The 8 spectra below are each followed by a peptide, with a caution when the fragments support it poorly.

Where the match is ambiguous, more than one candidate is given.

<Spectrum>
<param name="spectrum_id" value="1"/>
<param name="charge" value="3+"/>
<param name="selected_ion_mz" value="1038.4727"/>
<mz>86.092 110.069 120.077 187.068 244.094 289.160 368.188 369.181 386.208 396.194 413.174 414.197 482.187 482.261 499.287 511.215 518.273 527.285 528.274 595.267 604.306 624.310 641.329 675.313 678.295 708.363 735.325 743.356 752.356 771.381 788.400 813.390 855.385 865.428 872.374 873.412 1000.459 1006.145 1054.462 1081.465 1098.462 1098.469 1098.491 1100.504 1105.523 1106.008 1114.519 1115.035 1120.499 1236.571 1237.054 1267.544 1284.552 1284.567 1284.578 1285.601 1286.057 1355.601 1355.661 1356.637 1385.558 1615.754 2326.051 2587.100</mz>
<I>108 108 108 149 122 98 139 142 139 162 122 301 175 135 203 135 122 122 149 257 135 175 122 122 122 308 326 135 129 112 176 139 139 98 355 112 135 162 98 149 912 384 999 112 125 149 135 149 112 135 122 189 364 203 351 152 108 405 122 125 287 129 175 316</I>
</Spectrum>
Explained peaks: 110.069 = imm. H, 244.094 = internal-GGE, 289.160 = y3, 396.194 = b5-H2O, 414.197 = b5, 499.287 = a6, 518.273 = y5, 527.285 = b6, 624.310 = b7-NH3, 641.329 = b7, 678.295 = y6, 735.325 = y7, 771.381 = b8-NH3, 788.400 = b8, 872.374 = y8, 1081.465 = y10-NH3, 1098.469 = y10, 1114.519 = y20-H3PO4²⁺, 1237.054 = y21²⁺, 1267.544 = y11-NH3, 1284.552 = y11, 1355.601 = y12, 1385.558 = b13, 1615.754 = y14, 2587.100 = y22
Best candidate: LGGGELNFSS[Phospho]DIDLIFAWPEHGC[Carbamidomethyl]TQGGR, 0.70; or LGGGELNFS[Phospho]SDIDLIFAWPEHGC[Carbamidomethyl]TQGGR, 0.25
The fragments leave the site open.

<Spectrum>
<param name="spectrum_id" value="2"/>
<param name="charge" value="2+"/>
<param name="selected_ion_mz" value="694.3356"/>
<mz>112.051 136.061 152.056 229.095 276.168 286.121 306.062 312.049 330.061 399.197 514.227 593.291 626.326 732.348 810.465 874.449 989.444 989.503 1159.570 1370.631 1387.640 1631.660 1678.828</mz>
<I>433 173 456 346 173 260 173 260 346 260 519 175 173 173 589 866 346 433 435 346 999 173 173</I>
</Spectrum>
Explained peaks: 229.095 = b2, 399.197 = b4, 514.227 = b5, 874.449 = y7, 1159.570 = y10
Best candidate: NNGIDPQVM[Oxidation]VER, 0.90

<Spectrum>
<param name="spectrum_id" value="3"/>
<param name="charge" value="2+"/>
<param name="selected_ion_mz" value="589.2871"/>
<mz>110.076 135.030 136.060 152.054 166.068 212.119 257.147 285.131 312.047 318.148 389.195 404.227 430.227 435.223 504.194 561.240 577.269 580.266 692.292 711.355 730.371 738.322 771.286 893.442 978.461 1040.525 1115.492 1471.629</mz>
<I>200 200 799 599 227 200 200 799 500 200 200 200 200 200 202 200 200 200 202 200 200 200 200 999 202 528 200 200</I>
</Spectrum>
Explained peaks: 285.131 = b2, 730.371 = y7, 893.442 = y8, 1040.525 = y9
Best candidate: HFYDALQGAR, 0.90

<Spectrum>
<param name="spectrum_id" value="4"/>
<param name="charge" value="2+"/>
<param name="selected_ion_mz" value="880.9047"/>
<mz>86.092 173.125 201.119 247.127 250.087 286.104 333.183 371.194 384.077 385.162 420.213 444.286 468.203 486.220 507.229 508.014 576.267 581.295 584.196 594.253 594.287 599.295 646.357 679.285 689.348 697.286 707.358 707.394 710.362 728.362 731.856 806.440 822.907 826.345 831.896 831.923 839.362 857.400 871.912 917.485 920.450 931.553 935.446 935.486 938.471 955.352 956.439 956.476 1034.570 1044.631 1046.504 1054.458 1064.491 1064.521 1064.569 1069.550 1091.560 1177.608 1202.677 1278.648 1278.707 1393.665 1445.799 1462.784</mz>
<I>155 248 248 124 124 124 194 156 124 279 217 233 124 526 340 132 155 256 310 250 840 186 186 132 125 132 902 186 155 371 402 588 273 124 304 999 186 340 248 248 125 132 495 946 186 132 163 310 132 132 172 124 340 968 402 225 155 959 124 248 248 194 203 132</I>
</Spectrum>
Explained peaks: 201.119 = b2, 333.183 = y3, 420.213 = y4, 486.220 = b5-H3PO4, 576.267 = y6-H2O, 584.196 = b5, 594.287 = y6, 599.295 = b6-H3PO4, 679.285 = b6-H2O, 689.348 = y7-H2O, 697.286 = b6, 707.358 = y7, 728.362 = b7-H3PO4, 731.856 = y14-H3PO4²⁺, 806.440 = y8, 826.345 = b7, 831.896 = p-H3PO4²⁺, 857.400 = b8-H3PO4, 871.912 = p-H2O²⁺, 935.486 = y9, 955.352 = b8, 956.439 = b9-H3PO4, 1046.504 = y10-H2O, 1054.458 = b9, 1064.521 = y10, 1069.550 = b10-H3PO4, 1177.608 = y11, 1278.648 = y12, 1393.665 = y13
Best candidate: SLS[Phospho]DTLEEVLSSSGEK, 0.80; or S[Phospho]LSDTLEEVLSSSGEK, 0.20
The fragments leave the site open.

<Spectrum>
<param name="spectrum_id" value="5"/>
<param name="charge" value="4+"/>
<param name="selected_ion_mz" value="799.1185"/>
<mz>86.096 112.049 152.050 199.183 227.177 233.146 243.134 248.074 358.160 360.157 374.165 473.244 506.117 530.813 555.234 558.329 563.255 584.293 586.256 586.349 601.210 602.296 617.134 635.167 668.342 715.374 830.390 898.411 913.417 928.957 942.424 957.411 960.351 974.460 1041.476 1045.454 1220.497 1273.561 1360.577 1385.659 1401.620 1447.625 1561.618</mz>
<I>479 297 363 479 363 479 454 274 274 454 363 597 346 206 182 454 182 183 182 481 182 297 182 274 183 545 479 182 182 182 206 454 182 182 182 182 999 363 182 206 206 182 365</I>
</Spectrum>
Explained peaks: 86.096 = imm. L/I, 199.183 = a2, 227.177 = b2, 233.146 = y2, 358.160 = internal-LED, 473.244 = b4, 715.374 = b6, 830.390 = b7, 928.957 = y17-H2O²⁺, 1045.454 = b17²⁺, 1220.497 = b10, 1360.577 = b23²⁺, 1401.620 = b24-NH3²⁺, 1447.625 = b12
Best candidate: LIDMLEDC[Carbamidomethyl]DDVQEVYHNGEISDEVAATL, 0.90

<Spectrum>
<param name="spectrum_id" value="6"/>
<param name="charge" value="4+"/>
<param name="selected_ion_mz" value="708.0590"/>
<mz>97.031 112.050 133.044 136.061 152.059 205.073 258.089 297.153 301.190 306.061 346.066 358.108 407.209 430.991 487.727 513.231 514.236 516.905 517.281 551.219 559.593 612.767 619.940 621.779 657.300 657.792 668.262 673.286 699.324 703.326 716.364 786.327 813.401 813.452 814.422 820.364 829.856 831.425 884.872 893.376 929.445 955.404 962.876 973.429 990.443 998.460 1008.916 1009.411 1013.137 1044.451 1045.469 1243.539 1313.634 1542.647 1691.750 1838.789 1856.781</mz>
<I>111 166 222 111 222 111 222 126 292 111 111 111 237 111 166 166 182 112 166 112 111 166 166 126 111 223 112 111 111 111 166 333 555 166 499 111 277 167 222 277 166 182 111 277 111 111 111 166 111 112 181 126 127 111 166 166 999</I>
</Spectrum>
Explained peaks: 133.044 = imm. C(cam), 297.153 = internal-PAQ, 301.190 = y3, 407.209 = y8²⁺, 513.231 = internal-PAQTD, 514.236 = y10-NH3²⁺, 612.767 = b10-H2O²⁺, 621.779 = b10²⁺, 657.300 = b11²⁺, 699.324 = b6-H2O, 716.364 = y7, 813.401 = y8, 884.872 = b15-NH3²⁺, 893.376 = b15²⁺, 973.429 = y9, 990.443 = b8, 1008.916 = b17²⁺, 1009.411 = b17²⁺+i, 1838.789 = b16-H2O, 1856.781 = b16
Best candidate: EASRC[Carbamidomethyl]LLC[Carbamidomethyl]HDAPC[Carbamidomethyl]SQAC[Carbamidomethyl]PAQTDPGK, 0.90

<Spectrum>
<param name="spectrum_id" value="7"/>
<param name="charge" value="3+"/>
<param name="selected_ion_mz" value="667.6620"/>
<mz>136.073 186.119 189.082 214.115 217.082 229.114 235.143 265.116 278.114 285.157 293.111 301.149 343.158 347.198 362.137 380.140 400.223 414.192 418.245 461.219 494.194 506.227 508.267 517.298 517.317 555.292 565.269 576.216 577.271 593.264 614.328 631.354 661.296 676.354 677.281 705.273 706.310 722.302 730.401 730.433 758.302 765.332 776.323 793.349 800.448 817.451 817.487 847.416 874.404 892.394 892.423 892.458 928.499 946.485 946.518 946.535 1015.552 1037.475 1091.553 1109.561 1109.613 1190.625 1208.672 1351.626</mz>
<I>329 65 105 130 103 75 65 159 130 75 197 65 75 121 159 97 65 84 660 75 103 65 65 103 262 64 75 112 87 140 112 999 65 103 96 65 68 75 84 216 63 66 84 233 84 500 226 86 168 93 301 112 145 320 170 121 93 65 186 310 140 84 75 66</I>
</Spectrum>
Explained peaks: 136.073 = imm. Y, 217.082 = b2, 278.114 = internal-YN, 285.157 = internal-NVA, 301.149 = internal-SVN, 347.198 = y3, 362.137 = b3-H2O, 380.140 = b3, 400.223 = y4-H2O, 418.245 = y4, 494.194 = b4, 506.227 = internal-EYNV, 517.317 = y5, 555.292 = y10²⁺, 593.264 = b5, 614.328 = y6-NH3, 631.354 = y6, 705.273 = b6-NH3, 722.302 = b6, 730.433 = y7, 776.323 = b7-NH3, 793.349 = b7, 817.451 = y8, 874.404 = b8-H2O, 892.394 = b8, 928.499 = y9-H2O, 946.485 = y9, 1037.475 = b9-H2O, 1091.553 = y10-H2O, 1109.561 = y10, 1190.625 = y11-H2O
Best candidate: SEYNVEAVYESVNVATAR, 0.99

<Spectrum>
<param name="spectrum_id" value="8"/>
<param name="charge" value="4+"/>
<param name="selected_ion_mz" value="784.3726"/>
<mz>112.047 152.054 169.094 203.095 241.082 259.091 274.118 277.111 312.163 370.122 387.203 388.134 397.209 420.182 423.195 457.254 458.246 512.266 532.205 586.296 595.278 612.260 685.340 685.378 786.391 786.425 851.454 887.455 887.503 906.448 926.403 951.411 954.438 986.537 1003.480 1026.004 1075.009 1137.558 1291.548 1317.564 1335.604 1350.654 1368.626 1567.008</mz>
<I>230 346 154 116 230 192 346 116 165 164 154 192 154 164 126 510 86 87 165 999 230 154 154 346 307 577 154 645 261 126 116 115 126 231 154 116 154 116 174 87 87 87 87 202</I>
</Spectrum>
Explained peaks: 274.118 = b2, 312.163 = y3-NH3, 387.203 = b3, 397.209 = internal-PAEV, 457.254 = y5, 586.296 = y6, 786.425 = y8, 887.455 = y9, 926.403 = b16²⁺, 954.438 = y27³⁺, 986.537 = y10
Best candidate: IC[Carbamidomethyl]LFTVS[Phospho]DDGHLVAQDPAEVTTVEGAGPR, 0.55; or IC[Carbamidomethyl]LFT[Phospho]VSDDGHLVAQDPAEVTTVEGAGPR, 0.35
The fragments leave the site open.

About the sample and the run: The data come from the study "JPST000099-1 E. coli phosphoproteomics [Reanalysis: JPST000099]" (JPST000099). The sample derives from Escherichia coli. Enzyme used for proteolysis: trypsin. MS used: TripleTOF 5600.